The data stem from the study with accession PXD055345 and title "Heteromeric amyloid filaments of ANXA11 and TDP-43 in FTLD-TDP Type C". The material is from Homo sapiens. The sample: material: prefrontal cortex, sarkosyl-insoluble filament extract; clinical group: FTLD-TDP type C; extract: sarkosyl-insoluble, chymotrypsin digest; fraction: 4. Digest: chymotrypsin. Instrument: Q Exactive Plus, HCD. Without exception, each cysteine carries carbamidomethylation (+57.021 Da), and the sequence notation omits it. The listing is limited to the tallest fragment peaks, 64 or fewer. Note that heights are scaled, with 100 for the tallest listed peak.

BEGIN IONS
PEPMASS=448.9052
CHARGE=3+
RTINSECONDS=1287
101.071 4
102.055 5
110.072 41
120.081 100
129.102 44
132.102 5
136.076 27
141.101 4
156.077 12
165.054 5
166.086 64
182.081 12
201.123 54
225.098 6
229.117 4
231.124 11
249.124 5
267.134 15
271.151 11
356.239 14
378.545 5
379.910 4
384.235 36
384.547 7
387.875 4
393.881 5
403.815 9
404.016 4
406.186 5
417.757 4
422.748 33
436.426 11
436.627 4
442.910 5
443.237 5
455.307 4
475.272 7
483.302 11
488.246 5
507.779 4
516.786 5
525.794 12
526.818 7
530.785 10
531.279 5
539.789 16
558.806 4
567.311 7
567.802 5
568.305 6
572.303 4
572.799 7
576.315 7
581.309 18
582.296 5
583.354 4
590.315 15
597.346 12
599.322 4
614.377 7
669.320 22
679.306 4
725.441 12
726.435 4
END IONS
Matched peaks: 166.086: y1, 267.134: y2, 271.151: b2, 384.235: b3, 483.302: b4, 597.346: b5, 725.441: b6, 475.272: b8++, 539.789: b9++, 590.315: b10++, 249.124: y2-H2O, 422.748: b7-H2O++, 530.785: b9-H2O++, 531.279: b9-NH3++, 581.309: b10-H2O++, 356.239: a3, 455.307: a4, 225.098: HS internal, 102.055: imm E, 110.072: imm H, 120.081: imm F
Match: RNLVNKHSETF
Estimated confidence: near certain, 99%
Next best: none close
Mods: none
Formula: C58H93N19O18
Calculated mass: 1343.6946 Da
Precursor error: -0.6 ppm
Bonds covered: 8 of 10
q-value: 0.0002
Organism: Homo sapiens
Order taken from the database: R1-N2, H7-S8